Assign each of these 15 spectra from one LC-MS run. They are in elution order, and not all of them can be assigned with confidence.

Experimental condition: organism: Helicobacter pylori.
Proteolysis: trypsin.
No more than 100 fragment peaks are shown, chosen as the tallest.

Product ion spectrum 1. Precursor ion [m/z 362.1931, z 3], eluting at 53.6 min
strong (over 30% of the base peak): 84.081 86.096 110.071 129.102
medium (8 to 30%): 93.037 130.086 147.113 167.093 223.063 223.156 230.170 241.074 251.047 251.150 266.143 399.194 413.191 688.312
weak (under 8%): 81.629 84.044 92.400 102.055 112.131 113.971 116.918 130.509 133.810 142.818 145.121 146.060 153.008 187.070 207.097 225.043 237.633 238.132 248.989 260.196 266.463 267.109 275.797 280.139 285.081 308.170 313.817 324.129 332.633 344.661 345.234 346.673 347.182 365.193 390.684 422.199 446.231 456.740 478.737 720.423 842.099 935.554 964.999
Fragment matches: y1 +K (147.113), y2 +L (260.196), b2 +HL (251.150), b3 +N (365.193), b4^2 +H[Carbamidomethyl] (280.139), b5 +E (688.312), b5^2 (344.661), b6^2 +H (413.191), y1-H2O (129.102), y1-NH3 (130.086), b3-H2O (347.182), a2 (223.156), internal EH (267.109), internal H[Carbamidomethyl]E (324.129), imm E-H2O (84.044), imm K-NH3 (84.081), imm L/I (86.096), imm E (102.055), imm H (110.071)
Sequence: HLNH[Carbamidomethyl]EHLK, probability 70%

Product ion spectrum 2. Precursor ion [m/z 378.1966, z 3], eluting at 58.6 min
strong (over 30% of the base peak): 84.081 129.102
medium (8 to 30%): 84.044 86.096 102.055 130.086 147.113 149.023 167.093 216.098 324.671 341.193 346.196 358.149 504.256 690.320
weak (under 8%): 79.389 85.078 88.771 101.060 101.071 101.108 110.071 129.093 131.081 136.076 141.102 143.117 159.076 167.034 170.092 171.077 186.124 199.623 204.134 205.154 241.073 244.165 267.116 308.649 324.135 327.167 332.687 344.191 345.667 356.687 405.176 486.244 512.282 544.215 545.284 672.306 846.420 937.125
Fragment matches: y1 +K (147.113), y2 +H[Carbamidomethyl] (341.193), y3 +Y (504.256), y5 +GE (690.320), y5^2 (345.667), b4 (344.191), y1-H2O (129.102), y1-NH3 (130.086), y3-H2O (486.244), y5-H2O (672.306), b4-NH3 (327.167), a1 (101.108), internal TGG (216.098), internal GEYH[Carbamidomethyl] (544.215), imm E-H2O (84.044), imm K-NH3 (84.081), imm E (102.055), imm H (110.071), imm Y (136.076)
Sequence: KTGGVGEYH[Carbamidomethyl]K, probability 75%

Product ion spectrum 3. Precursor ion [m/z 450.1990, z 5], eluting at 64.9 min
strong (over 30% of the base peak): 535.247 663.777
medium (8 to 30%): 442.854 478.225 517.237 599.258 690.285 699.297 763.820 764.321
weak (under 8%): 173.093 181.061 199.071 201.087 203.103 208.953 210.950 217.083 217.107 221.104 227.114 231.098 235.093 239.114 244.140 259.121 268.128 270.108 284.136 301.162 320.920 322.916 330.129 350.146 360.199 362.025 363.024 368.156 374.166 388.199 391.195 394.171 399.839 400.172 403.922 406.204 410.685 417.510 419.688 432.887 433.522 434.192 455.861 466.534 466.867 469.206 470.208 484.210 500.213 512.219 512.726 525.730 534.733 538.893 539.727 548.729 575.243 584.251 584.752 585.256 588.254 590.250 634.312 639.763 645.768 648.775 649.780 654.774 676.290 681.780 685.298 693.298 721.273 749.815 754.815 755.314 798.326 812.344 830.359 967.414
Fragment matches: y2 +SE (235.093), y3 +R (391.195), y4 +S (478.225), y5 +G (535.247), y5^2 (268.128), y6 +V (634.312), b2 +TE (231.098), b3 +H (368.156), b4 +T (469.206), b6 +HS (693.298), b7 +H (830.359), b8 +H (967.414), b8^2 (484.210), b9^2 +T (534.733), b10^2 +E (599.258), b10^3 (399.839), b11^2 +E (663.777), b11^3 (442.854), b12^2 +A (699.297), b12^3 (466.534), b13^2 +E (763.820), y2-H2O (217.083), y3-NH3 (374.166), y5-H2O (517.237), y5-H2O^2 (259.121), b3-H2O (350.146), b5-H2O (588.254), b7-H2O (812.344), b11-H2O^2 (654.774), b12-H2O^2 (690.285), b13-H2O^2 (754.815), b14-H2O^2 (798.326), a2 (203.103), internal EA-CO (173.093), internal EA (201.087), internal HT-H2O (221.104), internal HT (239.114), internal SR (244.140), internal GSR (301.162), internal EEA (330.129), b12^3 isotope (466.867), b13-H2O^2 isotope (755.314), b13^2 isotope (764.321)
Sequence: TEHTHSHHTEEAESVGSRSE, probability 75%

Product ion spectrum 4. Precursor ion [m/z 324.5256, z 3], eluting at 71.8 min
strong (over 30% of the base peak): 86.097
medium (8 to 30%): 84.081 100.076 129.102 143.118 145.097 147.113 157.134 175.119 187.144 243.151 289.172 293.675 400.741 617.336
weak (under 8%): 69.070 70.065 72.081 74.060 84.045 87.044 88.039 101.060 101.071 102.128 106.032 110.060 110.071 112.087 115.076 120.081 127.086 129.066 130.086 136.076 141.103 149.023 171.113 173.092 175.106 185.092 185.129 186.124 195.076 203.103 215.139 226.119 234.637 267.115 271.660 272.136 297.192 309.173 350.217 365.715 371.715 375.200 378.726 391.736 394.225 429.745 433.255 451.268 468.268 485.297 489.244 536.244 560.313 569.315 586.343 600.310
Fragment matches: y1 +K (147.113), y1^2 (74.060), y4 +GGN (375.200), y5 +K[Carbamidomethyl] (560.313), y6 +G (617.336), y6^2 (309.173), y7^2 +I (365.715), y8^2 +G (394.225), y9^2 +A (429.745), b2 +IA (185.129), y1-H2O (129.102), y1-NH3 (130.086), y6-NH3 (600.310), a2 (157.134), imm K-NH3 (84.081), imm L/I (86.097)
Sequence: IAGIGK[Carbamidomethyl]GGNK, probability 75%

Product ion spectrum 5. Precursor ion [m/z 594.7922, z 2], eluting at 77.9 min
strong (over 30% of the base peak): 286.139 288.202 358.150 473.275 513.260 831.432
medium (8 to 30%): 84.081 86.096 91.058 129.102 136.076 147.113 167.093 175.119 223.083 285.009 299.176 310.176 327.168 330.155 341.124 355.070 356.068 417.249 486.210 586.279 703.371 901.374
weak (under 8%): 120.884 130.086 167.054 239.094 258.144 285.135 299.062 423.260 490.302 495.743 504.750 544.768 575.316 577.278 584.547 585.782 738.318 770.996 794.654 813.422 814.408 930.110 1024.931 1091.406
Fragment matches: y1 +R (175.119), y2 +I (288.202), y3 +E (417.249), y5 +SA (575.316), y6 +Q (703.371), y7 +Q (831.432), y8^2 +H[Carbamidomethyl] (513.260), b2 +YH[Carbamidomethyl] (358.150), b3 +Q (486.210), b7 (901.374), y7-H2O (813.422), y7-NH3 (814.408), y8-NH3^2 (504.750), a2 (330.155), precursor-H2O^2 (585.782), precursor-NH3^2 (586.279), imm L/I (86.096), imm Y (136.076)
Sequence: YH[Carbamidomethyl]QQSAEIR, probability 75%

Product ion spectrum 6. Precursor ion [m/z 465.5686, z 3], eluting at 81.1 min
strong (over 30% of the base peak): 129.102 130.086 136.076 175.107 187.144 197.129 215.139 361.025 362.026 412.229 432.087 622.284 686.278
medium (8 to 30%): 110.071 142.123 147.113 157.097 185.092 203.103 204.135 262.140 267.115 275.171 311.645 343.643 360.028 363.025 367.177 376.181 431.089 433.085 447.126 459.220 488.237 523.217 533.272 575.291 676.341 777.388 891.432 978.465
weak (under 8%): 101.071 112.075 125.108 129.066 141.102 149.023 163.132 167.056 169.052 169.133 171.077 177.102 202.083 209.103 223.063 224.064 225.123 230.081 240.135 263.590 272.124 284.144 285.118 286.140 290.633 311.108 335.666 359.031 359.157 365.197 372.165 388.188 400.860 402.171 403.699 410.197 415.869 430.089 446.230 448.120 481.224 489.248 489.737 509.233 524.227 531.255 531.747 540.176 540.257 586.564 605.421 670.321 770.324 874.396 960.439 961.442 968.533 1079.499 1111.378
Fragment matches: y1 +K (147.113), y3 +H[Carbamidomethyl]A (412.229), y4 +Y (575.291), y5 +T (676.341), y6 +T (777.388), y7 +N (891.432), y8 +S (978.465), y8^2 (489.737), y9 +T (1079.499), y9^2 (540.257), b2 +IT (215.139), y1-H2O (129.102), y1-NH3 (130.086), y7-NH3 (874.396), y8-H2O (960.439), y8-NH3 (961.442), y8-NH3^2 (481.224), y9-H2O^2 (531.255), y9-NH3^2 (531.747), b2-H2O (197.129), a2 (187.144), imm H (110.071), imm Y (136.076)
Sequence: ITTTSNTTYH[Carbamidomethyl]AK, probability 40%

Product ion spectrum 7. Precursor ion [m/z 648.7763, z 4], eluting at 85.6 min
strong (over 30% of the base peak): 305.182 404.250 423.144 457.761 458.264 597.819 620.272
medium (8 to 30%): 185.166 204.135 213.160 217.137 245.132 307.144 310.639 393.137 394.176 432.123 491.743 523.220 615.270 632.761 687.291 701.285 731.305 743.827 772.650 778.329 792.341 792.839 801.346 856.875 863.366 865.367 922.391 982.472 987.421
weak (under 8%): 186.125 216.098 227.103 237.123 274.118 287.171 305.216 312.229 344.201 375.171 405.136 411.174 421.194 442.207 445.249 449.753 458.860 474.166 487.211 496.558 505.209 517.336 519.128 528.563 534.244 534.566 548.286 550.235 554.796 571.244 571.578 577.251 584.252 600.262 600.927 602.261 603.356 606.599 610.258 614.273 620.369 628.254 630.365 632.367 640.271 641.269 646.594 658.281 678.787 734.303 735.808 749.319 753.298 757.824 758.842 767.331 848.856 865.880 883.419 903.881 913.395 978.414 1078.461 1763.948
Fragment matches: y2 +C[Carbamidomethyl]K (307.144), y3 +S (394.176), y4 +E (523.220), y5 +P (620.272), y5^2 (310.639), y6 +E (749.319), y7 +N (863.366), y9 +SQ (1078.461), y19^3 (778.329), b3 +MKD (375.171), b5 +EH (641.269), b10^2 (632.761), b11^2 +H (701.285), b12^2 +L (757.824), b13^2 +S (801.346), b13^3 (534.566), b14^2 +Q (865.367), b14^3 (577.251), b15^2 +N (922.391), b15^3 (615.270), b16^3 +E (658.281), y4-H2O (505.209), y5-H2O (602.261), y6-H2O (731.305), y8-H2O^2 (487.211), b13-H2O^2 (792.341), b13-NH3^2 (792.839), b15-H2O^2 (913.395), b16-NH3^2 (978.414), internal PESC[Carbamidomethyl] (474.166)
Sequence: MKDEHNQEHDHLSQNEPESC[Carbamidomethyl]K, probability 75%

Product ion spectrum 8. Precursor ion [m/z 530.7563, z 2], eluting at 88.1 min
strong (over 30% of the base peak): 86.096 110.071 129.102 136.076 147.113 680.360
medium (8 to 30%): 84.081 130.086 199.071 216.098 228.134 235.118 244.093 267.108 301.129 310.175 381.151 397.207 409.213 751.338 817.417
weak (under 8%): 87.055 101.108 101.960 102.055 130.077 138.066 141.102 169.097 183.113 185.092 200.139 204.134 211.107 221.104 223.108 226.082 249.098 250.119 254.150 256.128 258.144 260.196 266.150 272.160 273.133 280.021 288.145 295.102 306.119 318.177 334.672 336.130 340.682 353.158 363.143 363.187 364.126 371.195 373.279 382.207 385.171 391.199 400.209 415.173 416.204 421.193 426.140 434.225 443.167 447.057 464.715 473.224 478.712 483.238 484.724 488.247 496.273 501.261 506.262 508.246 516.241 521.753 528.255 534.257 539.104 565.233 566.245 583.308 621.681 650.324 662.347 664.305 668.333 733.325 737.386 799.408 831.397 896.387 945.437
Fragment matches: y1 +K (147.113), y2 +Y (310.175), y3 +S (397.207), y4 +V (496.273), y5 +S (583.308), y6 +P (680.360), y6^2 (340.682), y7 +H (817.417), y7^2 (409.213), b2 +[Carbamidomethyl]-GE (244.093), b3 +H (381.151), b5 +PS (565.233), b6 +V (664.305), b7 +S (751.338), y1-H2O (129.102), y1-NH3 (130.086), y6-H2O (662.347), y7-H2O (799.408), y7-H2O^2 (400.209), b2-H2O (226.082), b3-H2O (363.143), b7-H2O (733.325), b8-H2O (896.387), a1 (87.055), a2 (216.098), a3 (353.158), precursor-H2O^2 (521.753), internal PS (185.092), internal HP (235.118), internal EH-H2O (249.098), internal EH (267.108), internal PSVS (371.195), internal PSVSY (534.257), imm K-NH3 (84.081), imm K (101.108), imm E (102.055), imm H (110.071), imm Y (136.076)
Sequence: [Carbamidomethyl]-GEHPSVSYK, probability 45%; alternatively GE[Carbamidomethyl]HPSVSYK, probability 25%
These differ only in where the modification sits.

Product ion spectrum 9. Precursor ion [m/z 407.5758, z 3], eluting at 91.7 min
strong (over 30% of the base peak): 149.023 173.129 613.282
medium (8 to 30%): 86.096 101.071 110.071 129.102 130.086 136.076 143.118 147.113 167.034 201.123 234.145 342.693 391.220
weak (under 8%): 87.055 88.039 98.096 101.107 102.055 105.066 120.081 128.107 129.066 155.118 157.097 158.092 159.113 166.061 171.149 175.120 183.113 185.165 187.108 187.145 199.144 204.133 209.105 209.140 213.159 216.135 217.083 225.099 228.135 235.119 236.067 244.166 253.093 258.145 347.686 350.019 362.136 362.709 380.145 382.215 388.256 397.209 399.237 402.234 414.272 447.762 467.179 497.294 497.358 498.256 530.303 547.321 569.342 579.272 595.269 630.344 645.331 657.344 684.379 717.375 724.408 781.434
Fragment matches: y1 +K (147.113), y5 (547.321), y6 +H (684.379), y6^2 (342.693), y7 +P (781.434), y7^2 (391.220), y8^2 +L (447.762), y9^2 +V (497.294), b2 +GA (129.066), b3 +V (228.135), y1-H2O (129.102), y1-NH3 (130.086), y7-H2O^2 (382.215), a2 (101.071), imm L/I (86.096), imm K (101.107), imm H (110.071)
Sequence: GAVVLPHGTGK[Carbamidomethyl]K, probability 65%

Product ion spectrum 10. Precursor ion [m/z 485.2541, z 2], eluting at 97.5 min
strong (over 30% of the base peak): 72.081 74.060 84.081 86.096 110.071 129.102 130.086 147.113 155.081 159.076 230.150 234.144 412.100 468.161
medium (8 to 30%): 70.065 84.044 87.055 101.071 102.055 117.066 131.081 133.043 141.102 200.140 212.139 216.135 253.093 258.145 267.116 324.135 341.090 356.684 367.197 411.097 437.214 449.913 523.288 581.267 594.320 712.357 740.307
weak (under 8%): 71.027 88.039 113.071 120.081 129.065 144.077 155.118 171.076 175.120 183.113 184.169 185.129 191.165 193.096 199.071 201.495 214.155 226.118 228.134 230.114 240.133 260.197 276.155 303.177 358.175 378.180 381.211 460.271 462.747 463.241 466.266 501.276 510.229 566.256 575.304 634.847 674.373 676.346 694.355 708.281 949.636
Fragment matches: y1 +K (147.113), y2 +E (276.155), y4 +AI (460.271), y5 +D (575.304), y6 +H (712.357), y6^2 (356.684), b2 +[Carbamidomethyl]-SL (258.145), b4 +HD (510.229), b5 +A (581.267), b6 +I (694.355), y1-H2O (129.102), y1-NH3 (130.086), b2-H2O (240.133), b6-H2O (676.346), a1 (117.066), a2 (230.150), internal LHDA (437.214), imm E-H2O (84.044), imm K-NH3 (84.081), imm L/I (86.096), imm D (88.039), imm E (102.055), imm H (110.071)
Sequence: [Carbamidomethyl]-SLHDAIEK, probability 60%

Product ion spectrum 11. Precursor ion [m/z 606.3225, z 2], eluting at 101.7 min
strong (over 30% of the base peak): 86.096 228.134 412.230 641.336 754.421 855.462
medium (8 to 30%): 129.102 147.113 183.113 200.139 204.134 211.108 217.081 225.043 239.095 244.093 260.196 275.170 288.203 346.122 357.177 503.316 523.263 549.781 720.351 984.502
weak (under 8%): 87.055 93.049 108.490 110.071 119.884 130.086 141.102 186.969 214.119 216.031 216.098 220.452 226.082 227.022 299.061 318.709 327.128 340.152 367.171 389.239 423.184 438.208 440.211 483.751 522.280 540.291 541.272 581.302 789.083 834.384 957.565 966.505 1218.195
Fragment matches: y1 +K (147.113), y3 +H[Carbamidomethyl]A (412.230), y4 +Q (540.291), y5 +T (641.336), y6 +L (754.421), y7 +T (855.462), y8 +E (984.502), y9^2 +N (549.781), b2 +LN (228.134), b3 +E (357.177), y1-H2O (129.102), y1-NH3 (130.086), y4-H2O (522.280), y4-NH3 (523.263), y8-H2O (966.505), y8-H2O^2 (483.751), y9-NH3^2 (541.272), b2-NH3 (211.108), b3-NH3 (340.152), b4-H2O (440.211), a2 (200.139), internal NE-CO (216.098), internal NE-H2O (226.082), internal NE (244.093), imm L/I (86.096), imm N (87.055), imm H (110.071)
Sequence: LNETLTQH[Carbamidomethyl]AK, probability 60%

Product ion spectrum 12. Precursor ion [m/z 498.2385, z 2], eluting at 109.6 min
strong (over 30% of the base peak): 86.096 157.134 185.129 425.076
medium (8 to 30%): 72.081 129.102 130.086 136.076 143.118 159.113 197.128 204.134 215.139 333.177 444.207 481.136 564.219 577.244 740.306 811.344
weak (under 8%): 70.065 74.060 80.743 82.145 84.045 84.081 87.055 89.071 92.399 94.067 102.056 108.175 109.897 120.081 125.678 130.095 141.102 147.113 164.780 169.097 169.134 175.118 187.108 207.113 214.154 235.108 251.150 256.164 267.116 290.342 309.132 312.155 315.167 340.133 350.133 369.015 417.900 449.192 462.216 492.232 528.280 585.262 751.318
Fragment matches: y1 +K (147.113), y2 +E[Carbamidomethyl] (333.177), y3 +E (462.216), y4 +D (577.244), y5 +Y (740.306), y6 +A (811.344), b2 +AI (185.129), b3 +A (256.164), y1-H2O (129.102), y1-NH3 (130.086), y2-H2O (315.167), y3-H2O (444.207), a2 (157.134), internal AY-CO (207.113), internal AY (235.108), internal AYD (350.133), imm E-H2O (84.045), imm K-NH3 (84.081), imm L/I (86.096), imm E (102.056), imm Y (136.076)
Sequence: AIAYDEE[Carbamidomethyl]K, probability 75%

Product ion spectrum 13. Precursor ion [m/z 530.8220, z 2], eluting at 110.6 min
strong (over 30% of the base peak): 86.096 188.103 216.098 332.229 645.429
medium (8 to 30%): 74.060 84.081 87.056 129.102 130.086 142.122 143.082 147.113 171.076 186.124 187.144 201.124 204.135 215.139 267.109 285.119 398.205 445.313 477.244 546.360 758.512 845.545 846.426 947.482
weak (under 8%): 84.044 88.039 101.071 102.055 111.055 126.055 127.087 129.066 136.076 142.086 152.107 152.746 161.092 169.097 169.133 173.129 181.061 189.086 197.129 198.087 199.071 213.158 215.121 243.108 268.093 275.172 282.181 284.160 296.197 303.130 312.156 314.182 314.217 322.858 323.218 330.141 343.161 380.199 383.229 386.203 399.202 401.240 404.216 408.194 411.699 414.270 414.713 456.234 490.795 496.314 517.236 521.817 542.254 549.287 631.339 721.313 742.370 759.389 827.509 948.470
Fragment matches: y1 +K (147.113), y2 +K[Carbamidomethyl] (332.229), y3 +I (445.313), y4 +T (546.360), y5 +V (645.429), y5^2 (323.218), y6 +I (758.512), y7 +S (845.545), b2 +NT (216.098), b3 +S (303.130), y1-H2O (129.102), y1-NH3 (130.086), y2-H2O (314.217), y7-H2O^2 (414.270), b2-H2O (198.087), b2-NH3 (199.071), b3-H2O (285.119), b4-H2O (398.205), a1 (87.056), a2 (188.103), precursor-H2O^2 (521.817), internal TS-CO (161.092), internal TS-H2O (171.076), internal SI-CO (173.129), internal TI-CO (187.144), internal TS (189.086), internal TI-H2O (197.129), internal SI (201.124), internal IV (213.158), internal TI (215.139), internal TSIV (401.240), imm T (74.060), imm K-NH3 (84.081), imm L/I (86.096)
Sequence: NTSIVTIK[Carbamidomethyl]K, probability 75%

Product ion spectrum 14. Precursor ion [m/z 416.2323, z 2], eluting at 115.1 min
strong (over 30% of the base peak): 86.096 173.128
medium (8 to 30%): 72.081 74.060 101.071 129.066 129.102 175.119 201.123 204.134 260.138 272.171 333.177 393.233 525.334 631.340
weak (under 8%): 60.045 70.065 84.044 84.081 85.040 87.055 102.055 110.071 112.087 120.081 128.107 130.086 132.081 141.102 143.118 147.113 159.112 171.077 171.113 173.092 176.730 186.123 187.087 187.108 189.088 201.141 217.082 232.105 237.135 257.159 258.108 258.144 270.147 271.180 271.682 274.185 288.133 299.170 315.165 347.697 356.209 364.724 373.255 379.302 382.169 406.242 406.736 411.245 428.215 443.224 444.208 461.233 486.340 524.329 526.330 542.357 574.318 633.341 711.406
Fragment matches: y1 +K (147.113), y2 +E[Carbamidomethyl] (333.177), y3 +Q (461.233), y4 +L (574.318), y5 +G (631.340), b2 +SL (201.123), b3 +G (258.144), y1-H2O (129.102), y1-NH3 (130.086), y2-H2O (315.165), y3-H2O (443.224), y3-NH3 (444.208), a1 (60.045), a2 (173.128), internal LG-CO (143.118), internal LG (171.113), internal GLQ (299.170), internal LQE[Carbamidomethyl] (428.215), imm Q-NH3 (84.044), imm K-NH3 (84.081), imm L/I (86.096), imm Q (101.071)
Sequence: SLGLQE[Carbamidomethyl]K, probability 70%

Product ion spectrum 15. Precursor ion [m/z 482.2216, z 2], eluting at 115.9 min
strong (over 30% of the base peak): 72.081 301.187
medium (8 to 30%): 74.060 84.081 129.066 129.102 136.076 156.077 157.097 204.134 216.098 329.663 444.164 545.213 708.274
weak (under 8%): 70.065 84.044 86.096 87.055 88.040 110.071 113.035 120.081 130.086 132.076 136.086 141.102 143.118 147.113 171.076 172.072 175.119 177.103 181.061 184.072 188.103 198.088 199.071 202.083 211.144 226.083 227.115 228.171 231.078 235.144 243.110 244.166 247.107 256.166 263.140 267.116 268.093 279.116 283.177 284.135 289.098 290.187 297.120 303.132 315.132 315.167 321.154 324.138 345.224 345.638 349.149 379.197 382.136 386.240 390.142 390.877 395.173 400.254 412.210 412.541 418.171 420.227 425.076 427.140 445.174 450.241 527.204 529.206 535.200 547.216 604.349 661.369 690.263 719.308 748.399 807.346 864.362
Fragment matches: y1 +H (156.077), y2 +A (227.115), y3 +G (284.135), y4 +C[Carbamidomethyl] (444.164), y5 +T (545.213), y6 +Y (708.274), y7 +V (807.346), y8 +G (864.362), b2 +VG (157.097), b3 +V (256.166), y5-H2O (527.204), y6-H2O (690.263), y6-H2O^2 (345.638), y7-H2O^2 (395.173), a2 (129.102), a3 (228.171), internal GA (129.066), internal VY-CO (235.144), internal VY (263.140), internal C[Carbamidomethyl]GA (289.098), internal TC[Carbamidomethyl]GA (390.142), imm V (72.081), imm T (74.060), imm H (110.071), imm Y (136.076)
Sequence: VGVYTC[Carbamidomethyl]GAH, probability 99%
PTMs: carbamidomethylation on C6
Bonds covered: 8 of 8
Residues the ladder does not order: none